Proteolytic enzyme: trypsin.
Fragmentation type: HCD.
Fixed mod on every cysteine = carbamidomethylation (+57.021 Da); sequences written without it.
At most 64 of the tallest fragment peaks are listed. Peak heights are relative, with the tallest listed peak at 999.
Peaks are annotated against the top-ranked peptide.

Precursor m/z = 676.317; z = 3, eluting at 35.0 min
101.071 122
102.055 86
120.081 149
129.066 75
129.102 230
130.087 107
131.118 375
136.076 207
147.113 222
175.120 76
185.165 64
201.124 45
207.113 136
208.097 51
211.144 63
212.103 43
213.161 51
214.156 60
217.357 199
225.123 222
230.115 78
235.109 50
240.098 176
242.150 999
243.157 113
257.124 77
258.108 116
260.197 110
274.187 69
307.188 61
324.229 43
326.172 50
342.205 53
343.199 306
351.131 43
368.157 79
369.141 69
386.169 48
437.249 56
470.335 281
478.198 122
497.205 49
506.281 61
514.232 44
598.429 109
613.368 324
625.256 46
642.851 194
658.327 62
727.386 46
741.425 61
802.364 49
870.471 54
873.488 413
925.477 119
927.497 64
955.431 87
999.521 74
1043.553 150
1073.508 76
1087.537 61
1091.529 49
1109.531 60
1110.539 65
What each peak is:
| m/z | ion |
|---|---|
| 175.120 | y1 |
| 274.187 | y2 |
| 613.368 | y5 |
| 307.188 | y5++ |
| 741.425 | y6 |
| 870.471 | y7 |
| 999.521 | y8 |
| 258.108 | b2 |
| 386.169 | b3 |
| 514.232 | b4 |
| 1110.539 | y9-NH3 |
| 240.098 | b2-H2O |
| 368.157 | b3-H2O |
| 369.141 | b3-NH3 |
| 497.205 | b4-NH3 |
| 625.256 | b5-H2O |
| 102.055 | a1 |
| 230.115 | a2 |
| 101.071 | imm(Q) |
Candidates:
1) EQQQEEQQEEQPLEVR (high, 99%)
Modified residues: none; Formula: C82H131N25O35; Calculated mass: 2025.9239 Da; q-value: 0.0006; Neutral mass: 2025.929 Da; Stretches of unproven order: E1-Q2, E5-Q8, P12-E14